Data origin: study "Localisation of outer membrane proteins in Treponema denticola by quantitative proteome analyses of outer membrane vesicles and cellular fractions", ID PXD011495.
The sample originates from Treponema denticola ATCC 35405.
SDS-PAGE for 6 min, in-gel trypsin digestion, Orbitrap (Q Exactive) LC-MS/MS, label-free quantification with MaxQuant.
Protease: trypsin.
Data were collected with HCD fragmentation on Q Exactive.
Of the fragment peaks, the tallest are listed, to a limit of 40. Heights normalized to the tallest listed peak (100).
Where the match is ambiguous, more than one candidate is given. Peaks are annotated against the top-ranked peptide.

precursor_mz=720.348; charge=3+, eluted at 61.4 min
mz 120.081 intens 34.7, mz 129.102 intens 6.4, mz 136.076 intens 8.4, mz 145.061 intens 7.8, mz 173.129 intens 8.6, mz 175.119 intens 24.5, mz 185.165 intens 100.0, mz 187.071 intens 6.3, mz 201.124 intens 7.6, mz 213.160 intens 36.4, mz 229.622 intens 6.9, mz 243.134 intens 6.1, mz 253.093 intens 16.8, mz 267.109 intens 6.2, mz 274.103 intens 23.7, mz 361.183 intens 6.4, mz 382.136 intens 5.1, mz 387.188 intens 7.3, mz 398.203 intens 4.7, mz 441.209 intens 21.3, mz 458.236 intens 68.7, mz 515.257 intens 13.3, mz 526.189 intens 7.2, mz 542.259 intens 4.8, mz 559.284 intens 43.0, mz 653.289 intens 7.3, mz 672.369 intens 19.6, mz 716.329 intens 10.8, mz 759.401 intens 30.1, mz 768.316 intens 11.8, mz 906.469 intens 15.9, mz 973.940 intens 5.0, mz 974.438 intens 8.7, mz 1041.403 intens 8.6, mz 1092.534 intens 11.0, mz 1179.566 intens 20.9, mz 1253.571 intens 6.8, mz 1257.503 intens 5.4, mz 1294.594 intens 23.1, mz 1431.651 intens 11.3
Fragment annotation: 185.17 a2, 458.24 y4, 559.28 y5, 213.16 b2, 120.08 F immonium, 759.40 y7, 175.12 y1, 274.10 int SGE, 1294.59 y12, 441.21 y4-NH3, 1179.57 y11, 672.37 y6, 253.09 int HD, 906.47 y8, 1431.65 y13, 1092.53 y10, 716.33 y13^2, 974.44 y18^2+i, 173.13 int LS-CO, 145.06 int SG, 201.12 int LS, 387.19 int LSGE, 229.62 y4^2, 1253.57 b12, 361.18 y3, 187.07 int GE, 267.11 int EH, 243.13 int EL, 382.14 int EHD, 973.94 y18^2, 542.26 y5-NH3
Sequence: VLSGELEHDSGEFSITPGER (99%)
Intensity explained: 89%
Cleavages seen: 12 of 19
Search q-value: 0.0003
Neutral mass: 2158.022 Da